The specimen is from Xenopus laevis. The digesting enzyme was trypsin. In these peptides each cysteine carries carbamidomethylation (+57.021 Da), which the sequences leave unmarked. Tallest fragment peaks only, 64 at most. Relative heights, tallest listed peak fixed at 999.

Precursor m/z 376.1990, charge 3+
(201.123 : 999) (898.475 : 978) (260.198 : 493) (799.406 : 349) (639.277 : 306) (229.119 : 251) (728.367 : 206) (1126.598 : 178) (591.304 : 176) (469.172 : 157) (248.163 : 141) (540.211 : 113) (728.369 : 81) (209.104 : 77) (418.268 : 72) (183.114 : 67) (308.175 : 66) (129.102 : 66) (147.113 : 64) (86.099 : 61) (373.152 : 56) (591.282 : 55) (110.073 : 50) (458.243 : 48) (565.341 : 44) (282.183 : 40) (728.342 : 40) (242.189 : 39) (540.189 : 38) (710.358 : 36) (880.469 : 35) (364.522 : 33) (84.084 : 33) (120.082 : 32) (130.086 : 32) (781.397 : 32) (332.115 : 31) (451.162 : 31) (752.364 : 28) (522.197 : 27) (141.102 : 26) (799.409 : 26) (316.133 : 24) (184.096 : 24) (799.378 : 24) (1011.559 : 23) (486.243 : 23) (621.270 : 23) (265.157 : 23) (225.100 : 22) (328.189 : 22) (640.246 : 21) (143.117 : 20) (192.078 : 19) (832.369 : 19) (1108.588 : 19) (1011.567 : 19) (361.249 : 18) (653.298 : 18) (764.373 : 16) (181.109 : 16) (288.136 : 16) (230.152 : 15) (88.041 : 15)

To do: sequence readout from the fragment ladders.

The precursor at m/z 376.1990, charge 3+, has a neutral mass of 1125.575 Da.

y series, reading in from the C-terminus, initial value water plus a proton (19.018):
y1 147.113: +128.095 = K
y2 260.198: +113.085 = L/I
y? 591.304: +331.106 = a stretch of undetermined residues
y? 728.367: +137.063 = H
y? 799.406: +71.039 = A
y? 898.475: +99.069 = V
y? 1011.559: +113.084 = L/I
Last y ion to MH+: 115.02 = D

b series, read from the N-terminus, beginning at a proton (1.007):
b2 229.119: +228.112 = a gap consistent with D + L/I, or E + V, or M + P
b3 328.189: +99.070 = V
b? 752.364: +424.175 = a stretch of undetermined residues
Interval from the last b ion to the full peptide (MH+ less H2O): 356.21 = a stretch of undetermined residues

The complement of y 591.304 lies 216.08 from b 752.364: a gap consistent with D + T, or E + S
The complement of y 260.198 lies 115.03 from b 752.364: D

Partial sequence: DLVAH[216.08 Da]DLK. I and L are not distinguished.

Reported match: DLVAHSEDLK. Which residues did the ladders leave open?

SE weighs 216.075, for the gap of 216.08.
Whole peptide: calculated 1125.567 Da, measured 1125.575.

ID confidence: high, 99%
Marked peaks: 201.123 is a2; 898.475 is y8; 260.198 is y2; 799.406 is y7; 229.119 is b2; 728.367 is y6; 1126.598 is prec; 591.304 is y5; 469.172 is internal HSED; 209.104 is internal AH; 308.175 is internal VAH; 129.102 is y1-H2O; 147.113 is y1; 86.099 is Imm-L/I; 110.073 is Imm-H; 242.189 is y2-H2O; 710.358 is y6-H2O; 880.469 is y8-H2O; 84.084 is Imm-K-NH3; 130.086 is y1-NH3; 781.397 is y7-H2O; 332.115 is internal SED; 752.364 is b7; 1011.559 is y9; 225.100 is internal HS; 328.189 is b3; 181.109 is internal AH-CO; 88.041 is a1